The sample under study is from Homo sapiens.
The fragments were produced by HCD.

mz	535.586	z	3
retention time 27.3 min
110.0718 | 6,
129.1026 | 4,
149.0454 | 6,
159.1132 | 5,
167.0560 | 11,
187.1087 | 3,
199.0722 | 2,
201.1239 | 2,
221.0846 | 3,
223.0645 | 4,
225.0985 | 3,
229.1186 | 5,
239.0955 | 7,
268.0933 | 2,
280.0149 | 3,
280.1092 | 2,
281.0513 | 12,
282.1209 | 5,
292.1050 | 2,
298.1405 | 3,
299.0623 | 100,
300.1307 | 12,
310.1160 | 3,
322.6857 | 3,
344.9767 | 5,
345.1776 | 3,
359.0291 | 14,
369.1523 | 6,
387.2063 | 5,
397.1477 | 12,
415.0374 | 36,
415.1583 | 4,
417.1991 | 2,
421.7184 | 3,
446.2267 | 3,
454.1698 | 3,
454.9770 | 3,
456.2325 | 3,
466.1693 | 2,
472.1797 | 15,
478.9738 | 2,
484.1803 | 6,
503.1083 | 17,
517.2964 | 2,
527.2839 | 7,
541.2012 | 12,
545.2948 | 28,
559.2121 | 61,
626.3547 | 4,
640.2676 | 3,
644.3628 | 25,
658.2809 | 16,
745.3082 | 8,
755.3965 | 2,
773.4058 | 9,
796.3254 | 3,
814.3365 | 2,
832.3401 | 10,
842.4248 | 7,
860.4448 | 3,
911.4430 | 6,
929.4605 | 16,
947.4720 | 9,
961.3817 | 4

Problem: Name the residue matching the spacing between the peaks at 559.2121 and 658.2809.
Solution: Gap of 99.0688 observed, consistent with residue mass 99.0684 for valine (V).

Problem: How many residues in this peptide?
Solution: It has 16 residues.

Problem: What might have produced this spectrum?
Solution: KTDTVVESSVSGDHSG
Probability correct: 99%

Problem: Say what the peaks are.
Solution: 300.1307 = y3; 415.1583 = y4; 472.1797 = y5; 559.2121 = y6; 280.1092 = y6++; 658.2809 = y7; 745.3082 = y8; 832.3401 = y9; 961.3817 = y10; 345.1776 = b3; 446.2267 = b4; 545.2948 = b5; 644.3628 = b6; 322.6857 = b6++; 773.4058 = b7; 387.2063 = b7++; 860.4448 = b8; 947.4720 = b9; 282.1209 = y3-H2O; 397.1477 = y4-H2O; 454.1698 = y5-H2O; 541.2012 = y6-H2O; 640.2676 = y7-H2O; 814.3365 = y9-H2O; 527.2839 = b5-H2O; 626.3547 = b6-H2O; 755.3965 = b7-H2O; 842.4248 = b8-H2O; 421.7184 = b8-H2O++; 929.4605 = b9-H2O; 517.2964 = a5; 159.1132 = internal-SV-CO; 187.1087 = internal-SV; 201.1239 = internal-TV; 225.0985 = internal-HS; 229.1186 = internal-VE; 310.1160 = internal-GDH; 417.1991 = internal-TDTV; 110.0718 = immonium H

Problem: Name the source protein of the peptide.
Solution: Rho guanine nucleotide exchange factor 38 (ARHGEF38, Q9NXL2), residues 33 to 48.

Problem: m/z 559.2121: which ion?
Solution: m/z: 559.2121 | Ion: y6 | Description: the last 6 residues (SGDHSG), charge 1+